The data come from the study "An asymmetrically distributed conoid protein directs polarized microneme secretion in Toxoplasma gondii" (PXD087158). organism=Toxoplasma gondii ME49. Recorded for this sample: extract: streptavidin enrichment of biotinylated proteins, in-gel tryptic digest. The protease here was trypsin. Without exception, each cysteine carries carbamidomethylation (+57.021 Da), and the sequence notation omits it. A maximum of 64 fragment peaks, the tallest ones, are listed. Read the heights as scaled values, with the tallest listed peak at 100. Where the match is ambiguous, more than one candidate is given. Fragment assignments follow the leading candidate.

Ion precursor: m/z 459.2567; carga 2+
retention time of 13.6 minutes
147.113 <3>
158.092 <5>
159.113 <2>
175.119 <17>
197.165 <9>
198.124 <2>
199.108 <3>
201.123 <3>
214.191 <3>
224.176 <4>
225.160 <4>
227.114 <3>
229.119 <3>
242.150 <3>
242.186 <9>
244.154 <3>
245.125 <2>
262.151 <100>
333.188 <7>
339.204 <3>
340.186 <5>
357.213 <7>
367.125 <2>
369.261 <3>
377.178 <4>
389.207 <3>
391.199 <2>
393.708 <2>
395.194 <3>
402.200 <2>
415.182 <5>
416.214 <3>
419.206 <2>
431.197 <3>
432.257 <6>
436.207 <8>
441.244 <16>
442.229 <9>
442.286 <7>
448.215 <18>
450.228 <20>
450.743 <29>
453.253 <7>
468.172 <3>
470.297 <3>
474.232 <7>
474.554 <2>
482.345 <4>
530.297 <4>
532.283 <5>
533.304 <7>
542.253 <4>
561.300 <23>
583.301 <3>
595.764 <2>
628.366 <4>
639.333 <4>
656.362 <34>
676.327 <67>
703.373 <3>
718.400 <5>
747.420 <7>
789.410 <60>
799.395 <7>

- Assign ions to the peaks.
  y1 +R (175.119) | y2 +S (262.151) | y3 +D (377.178) | y4 +A (448.215) | y5 +L (561.300) | y6 +D (676.327) | y7 +L (789.410) | b2 +KL (242.186) | b3 +D (357.213) | b4 +L (470.297) | b6 +AD (656.362) | y1-NH3 (158.092) | y2-NH3 (245.125) | b2-H2O (224.176) | b2-NH3 (225.160) | b3-H2O (339.204) | b3-NH3 (340.186) | b6-NH3 (639.333) | a2 (214.191) | a6 (628.366) | precursor-NH3++ (450.743) | int(LD-CO) (201.123) | int(LD) (229.119) | int(DLAD) (415.182)

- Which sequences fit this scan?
  KLDLADSR
Match probability: 0.99